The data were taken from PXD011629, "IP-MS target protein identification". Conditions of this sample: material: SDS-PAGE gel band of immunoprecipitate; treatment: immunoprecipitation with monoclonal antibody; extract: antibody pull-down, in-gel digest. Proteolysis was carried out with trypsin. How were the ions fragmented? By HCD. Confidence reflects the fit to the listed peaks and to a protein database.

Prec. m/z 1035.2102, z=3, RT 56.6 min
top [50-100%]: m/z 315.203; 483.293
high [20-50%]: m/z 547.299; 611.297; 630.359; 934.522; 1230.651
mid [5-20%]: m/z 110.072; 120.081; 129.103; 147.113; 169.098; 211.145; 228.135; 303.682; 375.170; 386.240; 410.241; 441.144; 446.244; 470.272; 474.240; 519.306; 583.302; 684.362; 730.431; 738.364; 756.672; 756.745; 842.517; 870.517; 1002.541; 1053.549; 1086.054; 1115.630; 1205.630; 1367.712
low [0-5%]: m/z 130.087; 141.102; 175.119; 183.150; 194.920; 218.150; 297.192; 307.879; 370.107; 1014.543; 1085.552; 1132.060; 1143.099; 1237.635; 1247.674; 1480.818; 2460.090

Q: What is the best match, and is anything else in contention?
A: GVAM[Oxidation]VHPLLPGSSTIM[Oxidation]IHDLC[Carbamidomethyl]LVFPAPAK (confidence 0.99)

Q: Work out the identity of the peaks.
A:
315.203: y3+
483.293: y5+
611.297: b6+
547.299: b6-CH4SO+
630.359: y6+
934.522: b9+
1230.651: y11+
147.113: y1+
583.302: a6+
169.098: int. PA
1367.712: y12+
120.081: immonium F
375.170: b4+
129.103: a2+
110.072: immonium H
211.145: int. PL
474.240: b5+
1002.541: y9+
1115.630: y10+
446.244: a5+
410.241: b5-CH4SO+
386.240: y4+
870.517: b9-CH4SO+
228.135: b3+
684.362: y12++
842.517: y8+
141.102: int. PA-CO
183.150: int. PL-CO
1237.635: b23++
1085.552: y20++
218.150: y2+
130.087: y1-NH3+
297.192: y3-H2O+

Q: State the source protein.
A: Nuclear pore membrane glycoprotein 210 (NUP210, Q8TEM1, Homo sapiens), residues 942 to 970.